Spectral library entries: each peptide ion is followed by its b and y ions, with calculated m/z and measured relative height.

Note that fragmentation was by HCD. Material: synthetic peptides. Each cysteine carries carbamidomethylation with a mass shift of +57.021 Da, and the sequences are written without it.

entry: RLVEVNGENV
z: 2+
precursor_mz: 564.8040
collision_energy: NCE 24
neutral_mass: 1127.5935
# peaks
118.086[7] (y1); 232.129[52] (y2); 270.192[3] (b2); 356.211[2] (b6²⁺); 361.172[2] (y3);
369.261[17] (b3); 384.722[5] (b7²⁺); 418.193[4] (y4); 449.243[12] (b8²⁺); 498.303[19] (b4);
506.265[14] (b9²⁺); 532.236[7] (y5); 597.372[41] (b5); 631.305[3] (y6); 711.415[36] (b6);
760.347[2] (y7); 768.436[20] (b7); 897.479[100] (b8); 1011.522[26] (b9)

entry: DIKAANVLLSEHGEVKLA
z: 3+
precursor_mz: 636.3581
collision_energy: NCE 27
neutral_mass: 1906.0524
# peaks
203.139[52] (y2); 229.118[23] (b2); 331.234[20] (y3); 357.213[7] (b3); 377.216[8] (y7²⁺);
413.245[10] (b8²⁺); 428.250[20] (b4); 430.302[11] (y4); 499.287[7] (b5); 541.796[10] (y10²⁺);
616.366[17] (y6); 646.354[15] (b12²⁺); 674.865[21] (b13²⁺); 704.893[14] (y13²⁺); 712.399[28] (b7);
739.386[39] (b14²⁺); 740.412[46] (y14²⁺); 753.425[18] (y7); 775.930[100] (y15²⁺); 788.920[69] (b15²⁺);
825.483[15] (b8); 839.978[63] (y16²⁺); 852.968[70] (b16²⁺); 882.468[13] (y8); 969.500[23] (y9);
1082.584[11] (y10)

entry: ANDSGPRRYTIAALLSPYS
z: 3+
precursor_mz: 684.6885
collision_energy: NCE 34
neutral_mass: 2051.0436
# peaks
106.050[6] (y1); 269.113[14] (y2); 366.166[41] (y3); 453.198[6] (y4); 616.313[1] (b11²⁺);
651.831[7] (b12²⁺); 687.350[48] (b13²⁺); 743.892[75] (b14²⁺); 800.434[50] (b15²⁺); 821.440[11] (y8);
843.950[100] (b16²⁺); 892.476[1] (b17²⁺); 974.008[5] (b18²⁺)

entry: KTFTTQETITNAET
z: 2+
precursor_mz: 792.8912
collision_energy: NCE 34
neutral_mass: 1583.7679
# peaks
120.066[57] (y1); 230.150[24] (b2); 249.108[20] (y2); 320.145[11] (y3); 377.218[24] (b3);
418.711[11] (b7²⁺); 434.188[4] (y4); 469.235[33] (b8²⁺); 478.266[28] (b4); 535.236[4] (y5);
576.301[30] (b10²⁺); 579.314[28] (b5); 633.322[11] (b11²⁺); 668.841[54] (b12²⁺); 707.372[39] (b6);
836.415[59] (b7); 937.463[100] (b8); 1050.547[63] (b9); 1151.594[30] (b10); 1265.637[17] (b11);
1336.674[13] (b12)